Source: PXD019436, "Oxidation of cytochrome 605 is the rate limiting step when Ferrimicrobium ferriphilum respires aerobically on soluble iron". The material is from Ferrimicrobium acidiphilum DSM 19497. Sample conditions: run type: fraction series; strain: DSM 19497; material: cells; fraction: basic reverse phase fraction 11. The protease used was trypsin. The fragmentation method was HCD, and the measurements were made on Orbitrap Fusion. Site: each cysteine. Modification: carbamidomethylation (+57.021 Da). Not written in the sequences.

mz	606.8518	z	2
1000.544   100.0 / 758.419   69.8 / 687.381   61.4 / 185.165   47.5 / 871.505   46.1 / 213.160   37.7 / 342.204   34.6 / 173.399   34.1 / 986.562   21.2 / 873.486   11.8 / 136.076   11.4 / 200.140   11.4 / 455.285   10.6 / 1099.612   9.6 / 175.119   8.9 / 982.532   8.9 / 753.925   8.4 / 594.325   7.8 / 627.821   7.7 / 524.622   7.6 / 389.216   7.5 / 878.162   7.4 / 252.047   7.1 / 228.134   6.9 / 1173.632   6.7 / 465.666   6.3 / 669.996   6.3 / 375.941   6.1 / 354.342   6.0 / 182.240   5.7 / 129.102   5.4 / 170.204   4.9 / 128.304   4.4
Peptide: IVELAGQIVDR
Confidence: 99%
Formula: C53H93N15O17 | Theoretical neutral mass: 1211.6874 Da | Share of listed intensity explained: 69% | Cleavages seen: 7 of 10 | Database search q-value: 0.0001 | Source protein: Endonuclease III (pdg, A0A0D8FTZ1) | Species: Ferrimicrobium acidiphilum | Neutral mass: 1211.689 Da | Stretches of unproven order: G6-I8, V9-D10
Ions assigned: 175.119: y1, 185.165: a2, 213.160: b2, 342.204: b3, 389.216: y3, 455.285: b4, 687.381: y6, 758.419: y7, 871.505: y8, 982.532: y9-H2O, 1000.544: y9, 1099.612: y10